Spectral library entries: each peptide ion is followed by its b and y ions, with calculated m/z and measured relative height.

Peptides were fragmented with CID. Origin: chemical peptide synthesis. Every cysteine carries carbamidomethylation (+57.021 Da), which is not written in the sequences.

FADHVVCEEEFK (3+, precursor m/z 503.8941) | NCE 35
[147.11,36] y1
[219.11,95] b2
[276.64,107] y4(2+)
[285.64,59] b5(2+)
[294.18,238] y2
[334.14,59] b3
[335.17,143] b6(2+)
[341.16,36] y5(2+)
[415.19,238] b7(2+)
[421.17,369] y6(2+)
[423.22,202] y3
[470.71,131] y7(2+)
[471.20,250] b4
[479.71,178] b8(2+)
[520.24,83] y8(2+)
[544.23,95] b9(2+)
[552.27,250] y4
[570.27,226] b5
[588.77,71] y9(2+)
[608.75,131] b10(2+)
[646.28,999] y10(2+)
[669.34,345] b6
[681.31,928] y5
[682.28,773] b11(2+)
[829.37,59] b7
[841.34,392] y6
[940.41,83] y7
[958.41,36] b8
[1039.48,12] y8
[1216.49,24] b10

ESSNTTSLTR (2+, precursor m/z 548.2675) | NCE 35
[175.12,125] y1
[217.08,50] b2
[276.17,524] y2
[389.25,375] y3
[396.71,25] y7(2+)
[418.16,25] b4
[440.23,75] y8(2+)
[476.28,899] y4
[483.75,100] y9(2+)
[519.20,75] b5
[577.33,999] y5
[620.25,25] b6
[678.38,375] y6
[792.42,100] y7
[879.45,175] y8
[921.42,25] b9

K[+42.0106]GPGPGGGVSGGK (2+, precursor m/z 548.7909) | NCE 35
[204.13,10] y2
[228.13,170] b2
[261.16,40] y3
[325.19,40] b3
[348.19,110] y4
[358.19,100] y9(2+)
[382.21,160] b4
[386.70,20] y10(2+)
[435.23,999] y11(2+)
[447.26,10] y5
[463.74,70] y12(2+)
[479.26,20] b5
[504.28,40] y6
[536.28,20] b6
[561.30,60] y7
[618.32,40] y8
[715.37,430] y9
[749.39,60] b9
[772.39,110] y10
[836.43,20] b10
[869.45,679] y11
[893.45,10] b11
[926.47,100] y12
[950.47,20] b12

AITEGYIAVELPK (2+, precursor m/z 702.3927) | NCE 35
[244.17,333] y2
[286.18,92] b3
[328.70,278] y6(2+)
[357.25,555] y3
[415.22,92] b4
[472.24,92] b5
[486.29,647] y4
[585.36,721] y5
[610.33,833] y11(2+)
[635.30,407] b6
[656.40,999] y6
[666.87,92] y12(2+)
[748.39,370] b7
[769.48,796] y7
[819.42,426] b8
[918.49,444] b9
[932.55,370] y8
[989.57,833] y9
[1047.54,574] b10
[1118.61,240] y10
[1160.62,481] b11
[1219.66,426] y11
[1257.67,55] b12